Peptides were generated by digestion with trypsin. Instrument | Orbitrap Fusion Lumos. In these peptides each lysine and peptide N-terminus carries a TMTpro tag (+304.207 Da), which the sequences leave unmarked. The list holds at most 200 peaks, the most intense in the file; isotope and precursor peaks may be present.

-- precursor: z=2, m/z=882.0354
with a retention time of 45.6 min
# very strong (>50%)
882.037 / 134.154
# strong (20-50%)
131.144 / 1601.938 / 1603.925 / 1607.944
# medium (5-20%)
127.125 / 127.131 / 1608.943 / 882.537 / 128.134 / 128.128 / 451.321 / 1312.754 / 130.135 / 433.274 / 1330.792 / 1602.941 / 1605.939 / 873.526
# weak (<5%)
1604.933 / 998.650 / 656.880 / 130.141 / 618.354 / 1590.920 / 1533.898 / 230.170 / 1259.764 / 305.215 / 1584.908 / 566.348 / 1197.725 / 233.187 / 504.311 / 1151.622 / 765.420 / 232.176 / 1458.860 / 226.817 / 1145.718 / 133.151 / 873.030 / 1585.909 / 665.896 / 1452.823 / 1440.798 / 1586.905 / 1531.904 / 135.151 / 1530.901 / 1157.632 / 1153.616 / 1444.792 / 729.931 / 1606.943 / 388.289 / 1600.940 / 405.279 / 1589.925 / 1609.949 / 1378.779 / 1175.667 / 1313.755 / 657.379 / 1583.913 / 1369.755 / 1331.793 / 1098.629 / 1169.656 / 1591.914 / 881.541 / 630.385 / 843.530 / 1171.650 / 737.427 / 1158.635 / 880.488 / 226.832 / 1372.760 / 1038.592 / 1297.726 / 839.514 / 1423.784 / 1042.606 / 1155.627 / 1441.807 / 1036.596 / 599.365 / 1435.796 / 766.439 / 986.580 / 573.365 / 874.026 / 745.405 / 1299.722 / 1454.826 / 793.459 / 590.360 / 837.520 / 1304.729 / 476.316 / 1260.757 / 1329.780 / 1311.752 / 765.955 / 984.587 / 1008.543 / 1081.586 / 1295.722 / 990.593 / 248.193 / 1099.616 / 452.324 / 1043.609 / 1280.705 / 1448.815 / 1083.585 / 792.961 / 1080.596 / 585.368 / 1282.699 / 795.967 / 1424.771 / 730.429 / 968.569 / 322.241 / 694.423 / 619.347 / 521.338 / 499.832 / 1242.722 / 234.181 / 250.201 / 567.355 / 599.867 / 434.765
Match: QANFKDK, very high
Modified residues: only the fixed ones
Calculated mass: 1762.0559 Da
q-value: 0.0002
Measured neutral mass: 1762.056 Da
Residues whose order the peaks leave open: none
Labelled peaks:
- 451.321: y1
- 566.348: y2
- 998.650: y3
- 1145.718: y4
- 573.365: y4²⁺
- 1259.764: y5
- 630.385: y5²⁺
- 1330.792: y6
- 433.274: b1
- 504.311: b2
- 618.354: b3
- 765.420: b4
- 1197.725: b5
- 599.365: b5²⁺
- 1312.754: b6
- 656.880: b6²⁺
- 1295.722: b6-NH3
- 405.279: a1
- 476.316: a2
- 590.360: a3
- 737.427: a4
- 873.030: p-H2O²⁺
- 873.526: p-NH3²⁺
- 882.037: p²⁺
- 694.423: internal-NFK
- 305.215: whole tag
- 127.125: reporter ion
- 127.131: reporter ion
- 128.128: reporter ion
- 128.134: reporter ion
- 130.135: reporter ion
- 130.141: reporter ion
- 131.144: reporter ion
- 133.151: reporter ion
- 134.154: reporter ion
- 135.151: reporter ion
- 452.324: y1 13C
- 567.355: y2 13C
- 599.867: b5²⁺ 13C
- 657.379: b6²⁺ 13C
- 874.026: p-NH3²⁺ 13C
- 882.537: p²⁺ 13C
- 1260.757: y5 13C
- 1313.755: b6 13C
- 1331.793: y6 13C